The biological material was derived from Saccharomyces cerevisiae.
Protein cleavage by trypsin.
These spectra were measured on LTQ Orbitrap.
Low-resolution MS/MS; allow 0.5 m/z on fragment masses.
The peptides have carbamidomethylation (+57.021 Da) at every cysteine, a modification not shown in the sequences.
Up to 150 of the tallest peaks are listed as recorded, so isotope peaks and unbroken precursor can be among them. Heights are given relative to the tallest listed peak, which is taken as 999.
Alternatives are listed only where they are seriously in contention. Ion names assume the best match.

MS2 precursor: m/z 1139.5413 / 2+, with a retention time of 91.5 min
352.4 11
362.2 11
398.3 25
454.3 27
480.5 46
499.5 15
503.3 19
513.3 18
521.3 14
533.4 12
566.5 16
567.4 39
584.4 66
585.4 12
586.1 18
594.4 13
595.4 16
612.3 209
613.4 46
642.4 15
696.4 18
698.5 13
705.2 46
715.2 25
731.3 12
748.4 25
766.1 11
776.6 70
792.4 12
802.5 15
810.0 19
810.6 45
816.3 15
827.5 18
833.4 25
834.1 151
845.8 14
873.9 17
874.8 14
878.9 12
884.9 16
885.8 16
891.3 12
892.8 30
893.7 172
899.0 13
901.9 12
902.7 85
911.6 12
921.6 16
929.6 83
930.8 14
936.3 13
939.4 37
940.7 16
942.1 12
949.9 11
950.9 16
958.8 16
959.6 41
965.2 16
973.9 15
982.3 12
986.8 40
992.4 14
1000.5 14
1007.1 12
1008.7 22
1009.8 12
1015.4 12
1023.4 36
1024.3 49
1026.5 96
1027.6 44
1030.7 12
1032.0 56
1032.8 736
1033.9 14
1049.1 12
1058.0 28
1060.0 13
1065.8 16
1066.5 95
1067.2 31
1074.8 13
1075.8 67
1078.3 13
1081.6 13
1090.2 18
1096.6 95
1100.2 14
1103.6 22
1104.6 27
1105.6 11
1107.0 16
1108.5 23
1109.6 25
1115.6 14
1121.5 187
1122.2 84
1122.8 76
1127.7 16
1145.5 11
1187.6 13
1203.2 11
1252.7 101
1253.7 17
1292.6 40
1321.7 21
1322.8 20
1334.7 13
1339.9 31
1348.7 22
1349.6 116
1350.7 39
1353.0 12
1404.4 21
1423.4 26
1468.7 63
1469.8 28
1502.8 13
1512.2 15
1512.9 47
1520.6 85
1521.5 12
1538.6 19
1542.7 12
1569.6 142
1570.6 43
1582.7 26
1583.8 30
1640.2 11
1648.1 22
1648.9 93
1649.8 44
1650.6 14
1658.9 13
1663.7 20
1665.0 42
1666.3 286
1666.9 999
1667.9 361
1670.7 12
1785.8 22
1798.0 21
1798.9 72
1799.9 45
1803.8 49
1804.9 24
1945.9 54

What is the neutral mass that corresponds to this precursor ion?
Neutral mass = 2 × (m/z − 1.00728) = 2277.068 Da.

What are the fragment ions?
y11	1292.6
y12	1349.6
y13	1512.9
y14	1569.6
y15	1666.9
y15²⁺	834.1
y16	1803.8
y16²⁺	902.7
b5	612.3
b8	929.6
y15-H2O	1648.9
y16-H2O	1785.8
y16-H2O²⁺	893.7
b7-H2O	748.4
a5	584.4
y18²⁺ or y9	1032.8
b5 isotope	613.4
b8 isotope	930.8
y12 isotope	1350.7
y14 isotope	1570.6
y15 isotope	1667.9
y16 isotope	1804.9

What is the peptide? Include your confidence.
- VDFIHPGYGFLSENSEFADK(+6.02) (high, 99%)

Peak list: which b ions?
b5 and b8.

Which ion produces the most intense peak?
It is y15 at m/z 1666.9: the last 15 residues (PGYGFLSENSEFADK), charge 1+.